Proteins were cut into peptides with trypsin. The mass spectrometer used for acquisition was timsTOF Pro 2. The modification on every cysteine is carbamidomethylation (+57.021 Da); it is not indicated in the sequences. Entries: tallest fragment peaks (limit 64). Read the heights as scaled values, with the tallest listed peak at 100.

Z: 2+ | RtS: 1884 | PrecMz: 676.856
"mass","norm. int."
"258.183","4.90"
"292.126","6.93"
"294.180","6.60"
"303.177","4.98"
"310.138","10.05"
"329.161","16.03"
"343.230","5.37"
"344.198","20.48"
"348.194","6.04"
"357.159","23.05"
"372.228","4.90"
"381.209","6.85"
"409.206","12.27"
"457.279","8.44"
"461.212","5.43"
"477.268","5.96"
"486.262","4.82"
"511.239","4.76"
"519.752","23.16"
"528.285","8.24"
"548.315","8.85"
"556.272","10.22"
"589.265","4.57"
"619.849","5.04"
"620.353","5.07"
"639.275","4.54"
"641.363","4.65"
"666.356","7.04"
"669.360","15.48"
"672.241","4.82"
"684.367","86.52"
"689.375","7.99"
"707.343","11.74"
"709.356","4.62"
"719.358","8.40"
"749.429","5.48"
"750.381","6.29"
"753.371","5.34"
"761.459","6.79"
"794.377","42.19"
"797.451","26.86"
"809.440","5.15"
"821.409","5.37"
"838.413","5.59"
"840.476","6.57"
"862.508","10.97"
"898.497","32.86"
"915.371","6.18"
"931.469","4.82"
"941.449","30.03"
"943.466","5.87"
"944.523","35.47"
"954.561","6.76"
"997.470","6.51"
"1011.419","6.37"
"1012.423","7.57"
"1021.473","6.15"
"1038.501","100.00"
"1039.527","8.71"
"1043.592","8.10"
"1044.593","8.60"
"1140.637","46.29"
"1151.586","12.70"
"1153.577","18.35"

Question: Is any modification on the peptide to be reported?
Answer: Modifications to report: none.

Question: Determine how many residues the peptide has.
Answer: Length: 12 residues.

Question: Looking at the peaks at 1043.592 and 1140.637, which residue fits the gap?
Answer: Taking the difference yields 97.045, in agreement with proline (P), residue mass 97.053.

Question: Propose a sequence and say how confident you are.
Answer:
#1 DPPVFIPTPVDR - 99%

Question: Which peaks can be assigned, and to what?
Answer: b3-H2O 292.13, internal-PPV 294.18, b3 310.14, internal-PVF 344.20, a4 381.21, b4 409.21, internal-PVFI 457.28, y4 486.26, b5 556.27, a6 641.36, y6-H2O 666.36, b6 669.36, y6 684.37, y7 797.45, y8 944.52, y9 1043.59, y9 13C 1044.59, y10 1140.64